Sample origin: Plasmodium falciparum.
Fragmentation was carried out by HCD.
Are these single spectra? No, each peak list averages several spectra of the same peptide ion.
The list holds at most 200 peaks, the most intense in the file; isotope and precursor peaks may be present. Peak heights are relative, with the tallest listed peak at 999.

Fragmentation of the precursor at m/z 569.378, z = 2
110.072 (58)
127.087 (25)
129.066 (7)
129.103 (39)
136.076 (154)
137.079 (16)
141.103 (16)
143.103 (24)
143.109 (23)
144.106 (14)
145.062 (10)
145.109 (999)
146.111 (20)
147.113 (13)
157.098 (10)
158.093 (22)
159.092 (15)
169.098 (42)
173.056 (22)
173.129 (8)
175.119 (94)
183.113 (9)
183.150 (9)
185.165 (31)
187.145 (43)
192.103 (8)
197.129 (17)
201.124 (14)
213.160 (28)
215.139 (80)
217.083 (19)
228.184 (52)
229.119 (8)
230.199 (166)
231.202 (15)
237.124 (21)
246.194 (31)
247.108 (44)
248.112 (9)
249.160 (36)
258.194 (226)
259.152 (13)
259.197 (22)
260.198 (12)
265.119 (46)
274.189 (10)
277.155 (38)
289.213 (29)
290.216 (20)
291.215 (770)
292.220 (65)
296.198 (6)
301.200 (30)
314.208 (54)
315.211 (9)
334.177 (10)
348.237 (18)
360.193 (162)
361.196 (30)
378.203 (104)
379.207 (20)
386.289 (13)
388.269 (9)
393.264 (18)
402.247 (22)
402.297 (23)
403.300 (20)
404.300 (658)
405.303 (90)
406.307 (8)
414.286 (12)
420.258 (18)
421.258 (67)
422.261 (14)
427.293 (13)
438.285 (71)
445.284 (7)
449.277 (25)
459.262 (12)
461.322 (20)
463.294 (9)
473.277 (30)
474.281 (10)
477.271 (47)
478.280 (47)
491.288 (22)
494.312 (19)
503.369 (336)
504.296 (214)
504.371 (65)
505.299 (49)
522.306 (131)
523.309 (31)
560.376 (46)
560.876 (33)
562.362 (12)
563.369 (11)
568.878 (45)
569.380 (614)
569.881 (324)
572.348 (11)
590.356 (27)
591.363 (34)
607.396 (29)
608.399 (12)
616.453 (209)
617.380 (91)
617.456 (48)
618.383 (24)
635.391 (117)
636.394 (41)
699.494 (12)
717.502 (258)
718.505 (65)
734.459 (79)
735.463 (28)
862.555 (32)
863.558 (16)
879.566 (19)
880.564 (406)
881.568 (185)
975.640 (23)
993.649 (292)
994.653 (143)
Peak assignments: 291.215 y1 +K[iTRAQ4plex], 404.300 y2 +L, 503.369 y3 +V, 616.453 y4 +L, 717.502 y5 +T, 880.564 y6 +Y, 258.194 b1 +[iTRAQ4plex]-I, 421.258 b2 +Y, 522.306 b3 +T, 635.391 b4 +L, 734.459 b5 +V, 274.189 y1-NH3, 386.289 y2-H2O, 699.494 y5-H2O, 862.555 y6-H2O, 504.296 b3-H2O, 617.380 b4-H2O, 230.199 a1, 393.264 a2, 494.312 a3, 607.396 a4, 560.376 precursor-H2O^2, 569.380 precursor^2, 185.165 LV-CO internal, 187.145 TL-CO internal, 197.129 TL-H2O internal, 213.160 LV internal, 215.139 TL internal, 237.124 YT-CO internal, 247.108 YT-H2O internal, 265.119 YT internal, 296.198 TLV-H2O internal, 314.208 TLV internal, 360.193 YTL-H2O internal, 378.203 YTL internal, 427.293 TLVL internal, 477.271 YTLV internal, 136.076 imm Y, 145.109 cleaved tag, 137.079 imm Y+i, 146.111 cleaved tag+i, 231.202 a1+i, 248.112 YT-H2O internal+i, 259.197 b1+i, 292.220 y1+i, 315.211 TLV internal+i, 361.196 YTL-H2O internal+i, 379.207 YTL internal+i, 405.303 y2+i, 406.307 y2+2i, 422.261 b2+i, 504.371 y3+i, 505.299 b3-H2O+i, 523.309 b3+i, 560.876 precursor-H2O^2+i, 569.881 precursor^2+i, 608.399 a4+i, 617.456 y4+i, 618.383 b4-H2O+i, 636.394 b4+i, 718.505 y5+i, 735.463 b5+i, 863.558 y6-H2O+i, 881.568 y6+i
Sequences that fit:
1. [iTRAQ4plex]-IYTLVLK[iTRAQ4plex] | high, 99%
Molecular formula: C50[13C]6H96N10[15N]2O12; Calculated monoisotopic mass: 1136.7413 Da; Intensity explained: 81%; Cleavages seen: 6 of 6; From protein: Aminopeptidase P (APP, A0A144A2H0)